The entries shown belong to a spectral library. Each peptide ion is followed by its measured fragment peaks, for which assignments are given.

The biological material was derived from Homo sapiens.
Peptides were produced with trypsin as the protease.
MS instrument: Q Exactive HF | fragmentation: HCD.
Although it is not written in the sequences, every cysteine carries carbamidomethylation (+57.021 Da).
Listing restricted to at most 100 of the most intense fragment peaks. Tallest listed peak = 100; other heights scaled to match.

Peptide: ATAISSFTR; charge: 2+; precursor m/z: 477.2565
[120.08,100.00] "immonium F",[123.12,4.63],[127.09,7.36],[128.07,6.44],[129.07,4.77],[129.10,93.80],[130.07,21.63],[130.09,25.29],[132.08,15.91],[133.06,5.29]
[136.08,24.58],[141.10,7.36],[145.10,22.01] "a2",[147.11,40.84],[155.08,31.81] "b2-H2O",[157.13,21.79],[158.09,8.15] "y1-NH3",[159.08,6.22],[159.09,36.40],[160.04,5.78]
[170.06,14.59],[173.09,18.66] "b2",[175.12,46.12] "y1",[178.05,19.73],[181.10,9.97],[183.11,13.26],[185.13,6.91],[187.07,7.21],[197.17,4.73],[199.18,14.73]
[201.12,83.98],[204.13,5.85],[206.05,7.35],[210.03,11.08],[212.10,6.23],[216.12,24.46],[217.10,4.78],[226.12,48.19] "b3-H2O",[229.12,9.83],[231.15,5.20]
[237.05,5.39],[238.65,5.70],[239.10,7.97],[244.09,4.86],[244.13,12.39] "b3",[244.17,6.10],[248.16,4.66],[255.15,7.45],[258.15,5.71],[259.14,7.07] "y2-NH3"
[267.16,4.88],[267.96,6.59],[271.11,7.22],[272.12,12.10],[272.17,21.33],[274.19,4.64],[276.17,16.14] "y2",[280.17,8.31],[290.17,10.29],[294.18,17.47]
[299.06,5.11],[299.90,4.93],[300.06,6.89],[306.92,6.87],[327.21,13.72],[328.21,38.28],[329.22,14.06],[345.24,11.18],[374.19,4.91],[385.26,7.35]
[391.20,19.09],[392.20,42.90],[408.22,9.49],[423.24,5.44] "y3",[437.25,7.53],[447.14,5.64],[460.22,5.71],[460.26,9.47],[469.22,6.80],[482.27,16.05]
[495.83,18.65],[499.30,9.48],[510.27,20.26] "y4",[519.26,6.35],[534.23,5.44],[537.27,10.85],[538.30,15.42],[540.27,4.86],[579.33,18.01],[596.35,9.77]
[597.30,87.89] "y5",[605.27,4.72],[648.30,5.17],[667.34,25.63],[710.38,40.77] "y6",[723.33,14.39],[724.33,32.96],[768.39,30.52],[781.42,48.66] "y7",[808.38,5.40]
Certainty: 99%

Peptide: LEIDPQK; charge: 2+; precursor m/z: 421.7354
[120.08,3.64],[123.99,5.73],[129.10,4.22] "y1-H2O",[130.09,2.36] "y1-NH3",[132.98,1.55],[134.99,1.57],[136.08,1.54],[147.11,2.62] "y1",[175.12,2.02],[178.05,2.52]
[192.01,2.15],[193.00,3.37],[197.13,1.16],[201.12,1.03],[210.03,100.00],[215.14,8.86] "a2",[223.16,1.31],[226.12,4.27],[243.13,4.22] "b2",[275.17,1.35] "y2"
[337.19,1.19],[372.22,15.47] "y3",[392.18,1.50],[401.18,1.65],[401.51,1.44],[472.29,1.15],[487.25,1.70] "y4",[523.72,1.78],[532.74,1.17],[545.73,1.65]
[600.34,4.21] "y5",[729.38,3.55] "y6",[745.45,1.34]
Certainty: 99%